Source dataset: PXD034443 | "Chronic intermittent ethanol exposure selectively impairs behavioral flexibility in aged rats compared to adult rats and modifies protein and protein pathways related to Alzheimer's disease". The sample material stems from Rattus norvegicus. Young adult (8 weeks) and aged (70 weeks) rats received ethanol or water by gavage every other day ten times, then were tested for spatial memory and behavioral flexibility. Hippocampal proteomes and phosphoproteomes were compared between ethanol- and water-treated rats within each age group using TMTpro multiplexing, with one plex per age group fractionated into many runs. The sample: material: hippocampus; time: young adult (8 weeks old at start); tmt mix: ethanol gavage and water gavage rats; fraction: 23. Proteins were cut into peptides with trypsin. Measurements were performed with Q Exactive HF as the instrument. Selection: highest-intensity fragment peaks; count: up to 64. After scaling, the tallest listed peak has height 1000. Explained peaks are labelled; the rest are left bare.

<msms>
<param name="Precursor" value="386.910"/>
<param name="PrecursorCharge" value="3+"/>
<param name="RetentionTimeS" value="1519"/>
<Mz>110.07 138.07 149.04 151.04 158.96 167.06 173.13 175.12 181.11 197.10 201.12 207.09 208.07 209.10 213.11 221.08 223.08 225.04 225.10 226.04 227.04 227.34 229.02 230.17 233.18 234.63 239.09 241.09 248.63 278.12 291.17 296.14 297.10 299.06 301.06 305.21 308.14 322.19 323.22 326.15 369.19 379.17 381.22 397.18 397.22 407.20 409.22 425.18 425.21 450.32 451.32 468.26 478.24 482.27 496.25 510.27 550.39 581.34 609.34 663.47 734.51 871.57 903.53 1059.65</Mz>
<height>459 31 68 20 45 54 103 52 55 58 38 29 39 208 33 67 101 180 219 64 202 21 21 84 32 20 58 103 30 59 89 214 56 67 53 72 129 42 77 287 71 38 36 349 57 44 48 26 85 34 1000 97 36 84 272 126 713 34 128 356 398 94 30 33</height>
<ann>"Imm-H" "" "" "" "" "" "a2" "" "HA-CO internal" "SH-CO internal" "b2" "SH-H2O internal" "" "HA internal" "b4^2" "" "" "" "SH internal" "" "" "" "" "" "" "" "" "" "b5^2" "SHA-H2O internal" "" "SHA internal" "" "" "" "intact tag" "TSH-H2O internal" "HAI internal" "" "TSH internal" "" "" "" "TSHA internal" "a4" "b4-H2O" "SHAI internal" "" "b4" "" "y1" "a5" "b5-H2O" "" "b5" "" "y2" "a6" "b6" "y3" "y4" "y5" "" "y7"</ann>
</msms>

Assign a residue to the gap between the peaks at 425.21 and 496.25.
The peaks are 71.04 apart, matching alanine (A) with residue mass 71.04.

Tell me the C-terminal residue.
K = lysine.

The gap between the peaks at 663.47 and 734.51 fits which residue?
The two peaks differ by 71.04; this matches alanine (A), residue mass 71.04.

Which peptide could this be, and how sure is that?
VTSHAIVK[TMTpro] (prob. 99%)